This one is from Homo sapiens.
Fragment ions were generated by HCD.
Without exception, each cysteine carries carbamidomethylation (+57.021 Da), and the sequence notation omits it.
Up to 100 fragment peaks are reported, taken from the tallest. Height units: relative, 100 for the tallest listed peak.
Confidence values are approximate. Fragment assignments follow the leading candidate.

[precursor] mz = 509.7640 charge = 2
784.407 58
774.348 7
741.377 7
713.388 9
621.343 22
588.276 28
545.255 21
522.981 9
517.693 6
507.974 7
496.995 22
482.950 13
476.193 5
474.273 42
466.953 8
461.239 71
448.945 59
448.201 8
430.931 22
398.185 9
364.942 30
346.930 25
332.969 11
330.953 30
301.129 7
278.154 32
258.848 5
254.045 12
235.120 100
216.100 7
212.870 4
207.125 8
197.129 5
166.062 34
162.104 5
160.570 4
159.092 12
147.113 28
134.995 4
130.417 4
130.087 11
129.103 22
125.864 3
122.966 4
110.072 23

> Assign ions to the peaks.
110.072 = immonium H; 129.103 = y1-H2O; 130.087 = y1-NH3; 147.113 = y1; 197.129 = internal PV; 207.125 = a2; 235.120 = b2; 278.154 = y2; 301.129 = internal HY; 398.185 = b3; 448.201 = internal HYF; 461.239 = y7++; 474.273 = y4; 545.255 = b4; 621.343 = y5; 741.377 = b6; 784.407 = y6

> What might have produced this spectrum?
PHYFPVMK 99%

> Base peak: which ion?
The peak at m/z 235.120 comes from b2, that is, the first 2 residues (PH), charge 1+.